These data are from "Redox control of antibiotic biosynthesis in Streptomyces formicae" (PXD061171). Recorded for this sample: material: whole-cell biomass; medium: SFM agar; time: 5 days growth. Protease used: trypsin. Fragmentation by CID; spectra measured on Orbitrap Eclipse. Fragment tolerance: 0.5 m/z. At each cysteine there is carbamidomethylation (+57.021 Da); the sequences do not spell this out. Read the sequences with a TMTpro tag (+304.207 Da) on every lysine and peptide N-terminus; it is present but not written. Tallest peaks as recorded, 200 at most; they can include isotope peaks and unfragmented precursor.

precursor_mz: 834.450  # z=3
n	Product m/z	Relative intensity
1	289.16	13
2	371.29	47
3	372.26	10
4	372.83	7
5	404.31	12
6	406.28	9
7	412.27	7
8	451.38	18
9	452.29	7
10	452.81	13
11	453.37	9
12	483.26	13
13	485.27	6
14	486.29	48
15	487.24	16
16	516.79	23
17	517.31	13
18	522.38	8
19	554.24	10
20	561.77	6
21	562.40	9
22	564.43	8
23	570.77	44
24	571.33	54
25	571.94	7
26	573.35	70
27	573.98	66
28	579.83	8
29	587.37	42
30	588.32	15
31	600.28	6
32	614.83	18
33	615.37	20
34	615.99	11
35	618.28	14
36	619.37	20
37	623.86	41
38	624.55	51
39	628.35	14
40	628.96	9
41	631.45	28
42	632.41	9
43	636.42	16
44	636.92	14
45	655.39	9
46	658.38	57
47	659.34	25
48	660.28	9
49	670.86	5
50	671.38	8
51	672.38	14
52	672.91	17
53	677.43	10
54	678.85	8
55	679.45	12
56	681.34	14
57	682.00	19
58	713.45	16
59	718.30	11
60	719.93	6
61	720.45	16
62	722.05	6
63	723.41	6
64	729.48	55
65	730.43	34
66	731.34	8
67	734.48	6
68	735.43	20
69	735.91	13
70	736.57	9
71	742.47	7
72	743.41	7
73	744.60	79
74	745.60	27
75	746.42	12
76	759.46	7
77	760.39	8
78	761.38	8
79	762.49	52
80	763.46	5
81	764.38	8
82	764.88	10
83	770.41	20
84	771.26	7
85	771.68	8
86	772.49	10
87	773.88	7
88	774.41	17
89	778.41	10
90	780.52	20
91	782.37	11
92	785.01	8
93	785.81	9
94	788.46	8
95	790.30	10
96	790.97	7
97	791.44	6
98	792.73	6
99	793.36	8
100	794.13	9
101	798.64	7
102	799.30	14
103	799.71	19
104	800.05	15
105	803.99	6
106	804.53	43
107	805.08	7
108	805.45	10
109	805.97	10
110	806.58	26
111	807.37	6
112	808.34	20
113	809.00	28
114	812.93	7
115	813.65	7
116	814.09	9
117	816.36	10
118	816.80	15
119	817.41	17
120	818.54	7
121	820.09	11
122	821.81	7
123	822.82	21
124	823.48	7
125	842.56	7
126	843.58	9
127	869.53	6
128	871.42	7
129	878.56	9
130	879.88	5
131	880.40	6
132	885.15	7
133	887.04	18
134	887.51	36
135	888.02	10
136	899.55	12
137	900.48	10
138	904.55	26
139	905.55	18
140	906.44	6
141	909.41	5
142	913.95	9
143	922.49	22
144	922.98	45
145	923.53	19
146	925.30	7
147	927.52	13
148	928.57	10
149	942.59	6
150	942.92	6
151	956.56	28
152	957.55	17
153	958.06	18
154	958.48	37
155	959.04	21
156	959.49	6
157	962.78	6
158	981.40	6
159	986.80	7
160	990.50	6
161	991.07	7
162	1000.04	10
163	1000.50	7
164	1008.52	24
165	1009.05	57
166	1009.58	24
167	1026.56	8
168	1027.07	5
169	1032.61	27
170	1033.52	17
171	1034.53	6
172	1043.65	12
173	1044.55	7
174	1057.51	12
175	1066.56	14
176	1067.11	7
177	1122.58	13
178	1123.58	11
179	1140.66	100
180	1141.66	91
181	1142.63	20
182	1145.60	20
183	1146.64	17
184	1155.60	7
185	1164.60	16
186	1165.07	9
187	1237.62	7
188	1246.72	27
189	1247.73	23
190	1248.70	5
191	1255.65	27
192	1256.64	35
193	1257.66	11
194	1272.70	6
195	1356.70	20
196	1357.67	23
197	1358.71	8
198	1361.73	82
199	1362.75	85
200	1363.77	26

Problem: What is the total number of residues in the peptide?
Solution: 21 residues in total.

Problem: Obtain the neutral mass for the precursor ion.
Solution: Applying (m/z − 1.00728) × 3 yields 2500.328 Da.

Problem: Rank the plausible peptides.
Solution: VNLLCQLTDPSGGLAATDPVR
Assignment confidence: almost certain

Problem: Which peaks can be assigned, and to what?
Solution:
ion	m/z
y3	371.29
y4	486.29
y5	587.37
y6	658.38
y7	729.48
y8	842.56
y9	899.55
y10	956.56
y11	1043.65
y11++	522.38
y12	1140.66
y12++	570.77
y13	1255.65
y13++	628.35
y14	1356.70
y14++	678.85
y15++	735.43
y16++	799.71
b1	404.31
b3	631.45
b4	744.60
b5	904.55
b6	1032.61
b8	1246.72
b9	1361.73
b14++	887.04
b15++	922.98
b16++	958.48
y3 isotope	372.26
y4 isotope	487.24
y5 isotope	588.32
b3 isotope	632.41
y6 isotope	659.34
b4 isotope	745.60
b5 isotope	905.55
y10 isotope	957.55
b6 isotope	1033.52
y11 isotope	1044.55
y12 isotope	1141.66
b8 isotope	1247.73
b9 isotope	1362.75